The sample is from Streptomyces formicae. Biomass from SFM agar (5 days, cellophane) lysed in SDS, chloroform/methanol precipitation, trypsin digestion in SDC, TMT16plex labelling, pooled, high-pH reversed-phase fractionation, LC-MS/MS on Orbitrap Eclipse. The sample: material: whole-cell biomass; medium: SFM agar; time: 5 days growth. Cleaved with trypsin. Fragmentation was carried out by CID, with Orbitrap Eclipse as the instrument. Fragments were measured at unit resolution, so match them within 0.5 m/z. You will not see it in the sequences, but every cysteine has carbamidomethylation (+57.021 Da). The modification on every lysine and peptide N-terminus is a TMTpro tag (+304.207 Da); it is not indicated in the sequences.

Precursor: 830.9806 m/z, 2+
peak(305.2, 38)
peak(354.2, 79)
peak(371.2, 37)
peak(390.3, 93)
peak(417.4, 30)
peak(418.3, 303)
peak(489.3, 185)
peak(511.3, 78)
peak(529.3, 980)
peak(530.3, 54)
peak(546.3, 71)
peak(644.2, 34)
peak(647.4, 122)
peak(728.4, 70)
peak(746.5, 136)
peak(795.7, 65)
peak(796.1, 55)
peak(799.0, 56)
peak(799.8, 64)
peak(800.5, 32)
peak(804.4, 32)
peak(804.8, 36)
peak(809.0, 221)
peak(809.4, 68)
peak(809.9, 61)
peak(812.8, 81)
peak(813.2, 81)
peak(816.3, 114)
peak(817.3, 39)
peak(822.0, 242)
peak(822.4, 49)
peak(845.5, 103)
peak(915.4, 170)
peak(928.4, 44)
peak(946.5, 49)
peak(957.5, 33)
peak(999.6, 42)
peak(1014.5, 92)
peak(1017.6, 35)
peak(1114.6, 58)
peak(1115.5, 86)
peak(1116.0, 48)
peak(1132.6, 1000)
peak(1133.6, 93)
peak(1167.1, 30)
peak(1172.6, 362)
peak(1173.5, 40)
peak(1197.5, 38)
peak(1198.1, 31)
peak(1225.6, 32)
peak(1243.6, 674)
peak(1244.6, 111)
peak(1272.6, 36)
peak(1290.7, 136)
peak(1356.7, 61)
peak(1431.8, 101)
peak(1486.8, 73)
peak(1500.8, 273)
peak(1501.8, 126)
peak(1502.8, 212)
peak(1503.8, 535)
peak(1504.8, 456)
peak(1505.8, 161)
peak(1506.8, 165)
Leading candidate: LAGTVVTADGTPVR
Conf.: high, 99%
Precursor error: -0.8 ppm
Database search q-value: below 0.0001
Observed mass: 1659.947 Da
Stretches of unproven order: G10-T11, P12-V13
Annotation: b9 = 1132.6 | y5 = 529.3 | y13 = 1243.6 | y12 = 1172.6 | b1 = 418.3 | p-H2O²⁺ = 822.0 | b2 = 489.3 | y9 = 915.4 | b11 = 1290.7 | b5 = 746.5 | b4 = 647.4 | y8 = 816.3 | y13+i = 1244.6 | b6 = 845.5 | a1 = 390.3 | b9+i = 1133.6 | y10 = 1014.5 | y11 = 1115.5 | y3-NH3 = 354.2 | y5-H2O = 511.3 | b13 = 1486.8 | b3 = 546.3 | b5-H2O = 728.4 | b9-H2O = 1114.6 | y5+i = 530.3 | b7 = 946.5 | b8-H2O = 999.6 | y12+i = 1173.5 | y8+i = 817.3 | y3 = 371.2 | b11-H2O = 1272.6 | b8 = 1017.6 | y6 = 644.2 | y13-H2O = 1225.6